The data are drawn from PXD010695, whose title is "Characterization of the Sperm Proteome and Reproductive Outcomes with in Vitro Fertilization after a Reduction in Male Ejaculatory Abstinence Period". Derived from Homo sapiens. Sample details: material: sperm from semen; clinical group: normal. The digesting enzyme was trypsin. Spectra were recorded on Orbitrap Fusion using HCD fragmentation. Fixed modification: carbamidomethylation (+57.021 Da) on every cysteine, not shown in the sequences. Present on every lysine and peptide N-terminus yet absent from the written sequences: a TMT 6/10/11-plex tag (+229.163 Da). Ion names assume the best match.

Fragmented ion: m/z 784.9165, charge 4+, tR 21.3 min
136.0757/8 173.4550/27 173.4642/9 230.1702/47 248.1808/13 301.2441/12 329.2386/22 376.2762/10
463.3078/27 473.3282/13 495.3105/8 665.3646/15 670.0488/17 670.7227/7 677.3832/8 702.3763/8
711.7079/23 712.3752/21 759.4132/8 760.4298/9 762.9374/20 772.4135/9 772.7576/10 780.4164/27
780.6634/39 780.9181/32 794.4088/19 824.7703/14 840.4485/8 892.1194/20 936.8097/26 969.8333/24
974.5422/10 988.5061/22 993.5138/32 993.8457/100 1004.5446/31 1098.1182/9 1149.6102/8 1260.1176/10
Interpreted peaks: [(230.1702, "cleaved tag"), (780.6634, "precursor-NH3⁴⁺"), (780.9181, "precursor-NH3⁴⁺ M+1"), (1004.5446, "y7"), (780.4164, "precursor-H2O⁴⁺"), (463.3078, "y2"), (936.8097, "y17³⁺"), (711.7079, "b11³⁺"), (329.2386, "b1"), (892.1194, "b16³⁺"), (794.4088, "y5"), (670.0488, "y11³⁺"), (665.3646, "y4"), (824.7703, "b14³⁺"), (301.2441, "a1"), (376.2762, "y1"), (136.0757, "imm Y"), (677.3832, "b4"), (840.4485, "b5")]
Top hit: VFSNYCEECKKPIESDSK [99%]
Chemical formula: C126[13C]16H226N28[15N]4O42S2; Precursor mass error: -0.7 ppm; Protein match: Four and a half LIM domains protein 5 (FHL5, Q5TD97); Location: 36-53; Organism: Homo sapiens; Residues the ladder does not order: F2-N4, C6-E7, E8-K11, P12-I13, S15-D16